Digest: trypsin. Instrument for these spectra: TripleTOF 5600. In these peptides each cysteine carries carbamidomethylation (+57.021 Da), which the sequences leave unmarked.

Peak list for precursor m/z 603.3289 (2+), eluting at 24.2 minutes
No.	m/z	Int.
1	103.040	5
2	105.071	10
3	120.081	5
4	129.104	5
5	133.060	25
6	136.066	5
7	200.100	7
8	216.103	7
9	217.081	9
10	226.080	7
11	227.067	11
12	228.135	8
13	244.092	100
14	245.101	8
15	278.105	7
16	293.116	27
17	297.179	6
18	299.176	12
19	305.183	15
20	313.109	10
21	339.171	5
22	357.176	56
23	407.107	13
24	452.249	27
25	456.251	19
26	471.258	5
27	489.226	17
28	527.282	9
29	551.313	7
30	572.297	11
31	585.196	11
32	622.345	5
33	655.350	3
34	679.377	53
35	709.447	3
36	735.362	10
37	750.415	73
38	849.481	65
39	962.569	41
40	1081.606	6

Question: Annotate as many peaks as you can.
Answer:
- 120.081: Imm-F
- 129.104: y1-18
- 226.080: b2-18
- 227.067: b2-17
- 228.135: int(VAG)
- 244.092: b2
- 305.183: y3
- 339.171: b3-18
- 357.176: b3
- 452.249: y4
- 456.251: b4
- 527.282: b5
- 551.313: y5
- 622.345: y6
- 655.350: b7
- 679.377: y7
- 750.415: y8
- 849.481: y9
- 962.569: y10

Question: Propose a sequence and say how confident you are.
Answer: DQIVAGAVFTGK
Estimated probability: 99%

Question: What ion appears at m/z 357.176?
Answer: That peak, m/z 357.176, is b3: the first 3 residues (DQI), charge 1+.

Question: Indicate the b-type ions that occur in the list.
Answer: b2, b3, b4, b5 and b7.

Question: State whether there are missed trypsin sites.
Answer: Missed sites: 0.

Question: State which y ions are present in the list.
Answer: y3, y4, y5, y6, y7, y8, y9 and y10.